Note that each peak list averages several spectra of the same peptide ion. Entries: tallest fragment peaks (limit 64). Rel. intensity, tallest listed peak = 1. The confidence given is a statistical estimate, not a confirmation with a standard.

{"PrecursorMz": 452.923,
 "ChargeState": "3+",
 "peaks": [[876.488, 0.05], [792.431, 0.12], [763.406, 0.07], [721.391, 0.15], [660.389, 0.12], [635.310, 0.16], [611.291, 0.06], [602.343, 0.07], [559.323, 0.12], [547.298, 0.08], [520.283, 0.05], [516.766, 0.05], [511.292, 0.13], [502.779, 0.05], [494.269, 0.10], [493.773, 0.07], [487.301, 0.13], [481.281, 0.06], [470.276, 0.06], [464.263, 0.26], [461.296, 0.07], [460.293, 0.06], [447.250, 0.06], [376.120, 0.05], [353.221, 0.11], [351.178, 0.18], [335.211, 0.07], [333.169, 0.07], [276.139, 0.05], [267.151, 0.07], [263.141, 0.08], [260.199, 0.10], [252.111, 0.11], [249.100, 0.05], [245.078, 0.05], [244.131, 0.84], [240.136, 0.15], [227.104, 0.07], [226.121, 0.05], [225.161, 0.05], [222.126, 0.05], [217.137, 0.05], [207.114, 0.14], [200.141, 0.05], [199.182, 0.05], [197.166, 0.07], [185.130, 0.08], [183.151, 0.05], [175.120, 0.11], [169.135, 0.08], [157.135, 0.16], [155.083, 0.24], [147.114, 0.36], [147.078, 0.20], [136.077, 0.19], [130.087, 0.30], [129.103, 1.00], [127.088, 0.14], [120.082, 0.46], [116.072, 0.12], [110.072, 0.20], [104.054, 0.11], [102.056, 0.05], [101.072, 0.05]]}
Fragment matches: {"y1": 147.114, "y2": 260.199, "y4": 520.283, "y5": 635.310, "y6": 763.406, "y7": 876.488, "y8++": 502.779, "y9++": 559.323, "b2": 240.136, "b3": 353.221, "b4": 481.281, "y1-H2O": 129.103, "y1-NH3": 130.087, "y8-H2O++": 493.773, "y8-NH3++": 494.269, "b2-H2O": 222.126, "b3-H2O": 335.211, "prec-NH3+++": 447.250, "int. DEM": 376.120, "Q immonium": 101.072, "E immonium": 102.056, "M immonium": 104.054}
First choice: Q[Gln->pyro-Glu]KLQLKDEMLK
Estimated confidence: 99%
Elemental formula: C60H105N15O18S; Share of listed intensity explained: 37%; Backbone bonds with an ion: 8 of 10; Organism: Escherichia coli

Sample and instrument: This one is from Escherichia coli. Precursors were fragmented using HCD.